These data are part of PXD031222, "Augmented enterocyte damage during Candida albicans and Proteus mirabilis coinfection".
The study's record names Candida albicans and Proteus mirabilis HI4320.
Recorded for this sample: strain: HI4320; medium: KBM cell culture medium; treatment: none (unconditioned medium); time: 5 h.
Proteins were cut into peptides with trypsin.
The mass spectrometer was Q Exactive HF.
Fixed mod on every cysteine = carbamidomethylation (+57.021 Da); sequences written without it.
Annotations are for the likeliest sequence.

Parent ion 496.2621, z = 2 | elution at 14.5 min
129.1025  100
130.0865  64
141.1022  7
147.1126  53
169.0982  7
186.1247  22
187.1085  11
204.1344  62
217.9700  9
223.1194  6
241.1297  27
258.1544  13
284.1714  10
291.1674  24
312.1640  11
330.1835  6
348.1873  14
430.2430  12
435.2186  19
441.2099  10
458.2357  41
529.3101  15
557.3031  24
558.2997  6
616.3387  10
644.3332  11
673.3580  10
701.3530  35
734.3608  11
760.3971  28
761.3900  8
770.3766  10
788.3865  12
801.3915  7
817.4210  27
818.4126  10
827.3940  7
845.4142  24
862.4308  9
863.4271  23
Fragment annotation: 147.11 [y1] | 204.13 [y2] | 291.17 [y3] | 348.19 [y4] | 435.22 [y5] | 734.36 [y8] | 258.15 [b2] | 458.24 [b4] | 557.30 [b5] | 644.33 [b6] | 701.35 [b7] | 788.39 [b8] | 845.41 [b9] | 129.10 [y1-H2O] | 130.09 [y1-NH3] | 186.12 [y2-H2O] | 187.11 [y2-NH3] | 241.13 [b2-NH3] | 312.16 [b3-NH3] | 441.21 [b4-NH3] | 770.38 [b8-H2O] | 827.39 [b9-H2O] | 430.24 [a4] | 529.31 [a5] | 616.34 [a6] | 673.36 [a7] | 760.40 [a8]
Ranked matches:
* TRAEVSGSGK (confident)
Elemental formula: C39H70N14O16
Error: +0.2 ppm
Share of listed intensity explained: 83%
Measured neutral mass: 990.510 Da
Order not fixed by the main ion series: T1-R2, A3-E4